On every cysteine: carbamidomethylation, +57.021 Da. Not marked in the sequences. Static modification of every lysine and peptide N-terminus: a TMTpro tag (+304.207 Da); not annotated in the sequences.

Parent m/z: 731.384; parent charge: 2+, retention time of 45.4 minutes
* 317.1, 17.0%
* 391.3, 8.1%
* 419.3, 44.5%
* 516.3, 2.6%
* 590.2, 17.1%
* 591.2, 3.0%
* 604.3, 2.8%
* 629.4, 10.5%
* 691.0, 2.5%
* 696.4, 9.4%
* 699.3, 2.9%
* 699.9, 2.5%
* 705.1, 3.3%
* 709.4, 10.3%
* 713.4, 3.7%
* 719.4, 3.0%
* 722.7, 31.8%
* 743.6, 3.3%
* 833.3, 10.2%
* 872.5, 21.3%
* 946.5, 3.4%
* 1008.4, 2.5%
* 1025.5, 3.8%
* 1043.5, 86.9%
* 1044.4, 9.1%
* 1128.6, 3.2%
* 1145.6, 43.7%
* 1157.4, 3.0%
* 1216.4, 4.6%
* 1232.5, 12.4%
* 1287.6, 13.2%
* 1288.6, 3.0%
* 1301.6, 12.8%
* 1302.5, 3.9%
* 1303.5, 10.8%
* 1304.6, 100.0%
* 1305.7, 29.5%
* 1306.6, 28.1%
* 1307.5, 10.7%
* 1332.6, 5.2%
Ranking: {"NPLNEGTDAAR": 0.99}
Modified residues: only the fixed ones
Theoretical neutral mass: 1460.7544 Da
Intensity explained: 56%
Bond coverage: 7 of 10
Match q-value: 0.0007
Source protein: Synaptogyrin-1 (Syngr1, O55100)
Protein's organism: Mus musculus
Termini: one end was not made by the enzyme
Annotation:
317.1	y3
391.3	a1
419.3	b1
516.3	b2
590.2	y6
591.2	y6 M+1
629.4	b3
719.4	y7
722.7	precursor-H2O²⁺
743.6	b4
833.3	y8
872.5	b5
946.5	y9
1025.5	y10-H2O
1043.5	y10
1044.4	y10 M+1
1128.6	b8-NH3
1145.6	b8
1287.6	b10
1288.6	b10 M+1

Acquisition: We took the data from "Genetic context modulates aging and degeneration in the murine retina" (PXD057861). The biological material was derived from Mus musculus. Conditions of this sample: material: retina; mixed conditions: nine mouse strains at 4, 12 and 18 months, both sexes, plus pooled carrier channel. The enzyme used for digestion was trypsin. Instrument and fragmentation method: Orbitrap Eclipse, CID. Low-resolution MS/MS; allow 0.5 m/z on fragment masses.